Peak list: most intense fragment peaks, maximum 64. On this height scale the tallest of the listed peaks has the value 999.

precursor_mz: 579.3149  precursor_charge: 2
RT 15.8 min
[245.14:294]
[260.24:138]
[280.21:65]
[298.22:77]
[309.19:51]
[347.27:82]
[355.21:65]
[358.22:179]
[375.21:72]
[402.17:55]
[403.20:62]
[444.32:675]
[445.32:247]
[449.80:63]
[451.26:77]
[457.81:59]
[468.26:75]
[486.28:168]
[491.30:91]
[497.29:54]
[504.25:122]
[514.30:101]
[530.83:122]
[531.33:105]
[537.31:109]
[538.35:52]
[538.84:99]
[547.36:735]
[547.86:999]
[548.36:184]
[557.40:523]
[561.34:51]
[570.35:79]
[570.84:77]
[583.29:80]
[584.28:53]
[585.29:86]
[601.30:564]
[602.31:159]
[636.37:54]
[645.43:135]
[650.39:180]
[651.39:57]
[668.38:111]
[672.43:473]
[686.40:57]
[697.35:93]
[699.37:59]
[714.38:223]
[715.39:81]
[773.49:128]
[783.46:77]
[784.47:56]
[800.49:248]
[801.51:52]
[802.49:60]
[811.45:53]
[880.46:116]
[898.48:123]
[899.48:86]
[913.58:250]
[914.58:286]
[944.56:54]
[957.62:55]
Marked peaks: 260.24 y2 +IK, 347.27 y3 +S, 444.32 y4 +P, 557.40 y5 +L, 672.43 y6 +D, 800.49 y7 +Q, 913.58 y8 +L, 530.83 y9(2+) +M[Oxidation], 245.14 b2 +PM[Oxidation], 358.22 b3 +L, 486.28 b4 +Q, 601.30 b5 +D, 714.38 b6 +L, 811.45 b7 +P, 898.48 b8 +S, 468.26 b4-18, 583.29 b5-18, 697.35 b6-17, 880.46 b8-18, 686.40 a6, 570.35 prec-18(2+), 445.32 y4 M+1, 602.31 b5 M+1, 715.39 b6 M+1, 801.51 y7 M+1, 899.48 b8 M+1
Likeliest peptide: PM[Oxidation]LQDLPSIK
Probability correct: 0.99
Alternative assignments: none close
Chemical formula: C51H88N12O16S | Error: -0.8 ppm | Explained intensity: 52% | Backbone bonds with an ion: 8 of 9 | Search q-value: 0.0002 | From protein: Vacuolar membrane protease (PFF1, P38244) | Residues: 752-761 | Observed mass: 1156.615 Da

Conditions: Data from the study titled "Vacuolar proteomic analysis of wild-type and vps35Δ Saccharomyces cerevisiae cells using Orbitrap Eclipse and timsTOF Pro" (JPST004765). The sample derives from Saccharomyces cerevisiae. Sample conditions: strain: BY4741; material: isolated vacuoles; genotype: wild type; time: stationary phase. Digestion of the proteins employed trypsin. MS2 resolution: low (0.5 m/z tolerance).